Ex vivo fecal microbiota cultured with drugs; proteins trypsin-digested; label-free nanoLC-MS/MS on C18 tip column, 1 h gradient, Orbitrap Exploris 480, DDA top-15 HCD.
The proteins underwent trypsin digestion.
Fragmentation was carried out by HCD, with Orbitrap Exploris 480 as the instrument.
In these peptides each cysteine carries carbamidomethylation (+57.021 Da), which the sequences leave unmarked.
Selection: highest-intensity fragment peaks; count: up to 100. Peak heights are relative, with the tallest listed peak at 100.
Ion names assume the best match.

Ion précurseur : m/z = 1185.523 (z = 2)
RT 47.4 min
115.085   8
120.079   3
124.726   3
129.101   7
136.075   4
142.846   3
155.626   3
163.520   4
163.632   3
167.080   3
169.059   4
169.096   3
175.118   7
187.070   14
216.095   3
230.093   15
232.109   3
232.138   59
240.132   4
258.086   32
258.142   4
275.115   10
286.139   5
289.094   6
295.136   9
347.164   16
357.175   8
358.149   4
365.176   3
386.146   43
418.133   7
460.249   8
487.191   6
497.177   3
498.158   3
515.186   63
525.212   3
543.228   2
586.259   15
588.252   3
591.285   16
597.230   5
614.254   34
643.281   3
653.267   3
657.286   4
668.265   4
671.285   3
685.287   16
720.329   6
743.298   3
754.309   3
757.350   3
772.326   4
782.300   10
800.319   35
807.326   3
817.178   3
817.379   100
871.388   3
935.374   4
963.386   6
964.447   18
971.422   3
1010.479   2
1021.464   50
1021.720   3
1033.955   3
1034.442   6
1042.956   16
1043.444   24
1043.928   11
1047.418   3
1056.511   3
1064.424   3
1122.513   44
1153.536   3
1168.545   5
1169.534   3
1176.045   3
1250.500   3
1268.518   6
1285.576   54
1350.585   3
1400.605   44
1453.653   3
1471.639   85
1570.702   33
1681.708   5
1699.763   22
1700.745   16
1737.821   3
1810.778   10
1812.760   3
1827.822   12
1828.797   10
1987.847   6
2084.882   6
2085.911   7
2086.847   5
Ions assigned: 120.079 is imm. F | 136.075 is imm. Y | 169.059 is b2-H2O | 175.118 is y1 | 187.070 is b2 | 232.138 is y2 | 258.142 is a3 | 286.139 is b3 | 289.094 is internal CQ | 347.164 is y3 | 357.175 is internal QEV | 365.176 is b4-H2O | 386.146 is internal PCQ | 418.133 is internal CQE | 460.249 is y4 | 515.186 is internal PCQE | 525.212 is b5-H2O | 543.228 is b5 | 591.285 is y5 | 614.254 is internal PCQEV | 643.281 is y11(2+) | 653.267 is b6-H2O | 671.285 is b6 | 685.287 is internal PCQEVA | 720.329 is y6 | 772.326 is a7 | 782.300 is b7-H2O | 800.319 is b7 | 817.379 is y7 | 964.447 is y8 | 1021.464 is y9 | 1033.955 is y18-H2O(2+) | 1034.442 is y18-NH3(2+) | 1042.956 is y18(2+) | 1122.513 is y10 | 1285.576 is y11 | 1400.605 is y12 | 1453.653 is y13-H2O | 1471.639 is y13 | 1570.702 is y14 | 1699.763 is y15 | 1810.778 is y16-NH3 | 1827.822 is y16 | 1987.847 is y17 | 2084.882 is y18
Top hit: EGVPCQEVADYTGFPEMLDGR
Match confidence: very high
Modified residues: only the fixed ones | Molecular formula: C101H152N26O36S2 | Neutral mass: 2369.031 Da | Order not fixed by the main ion series: E1-G2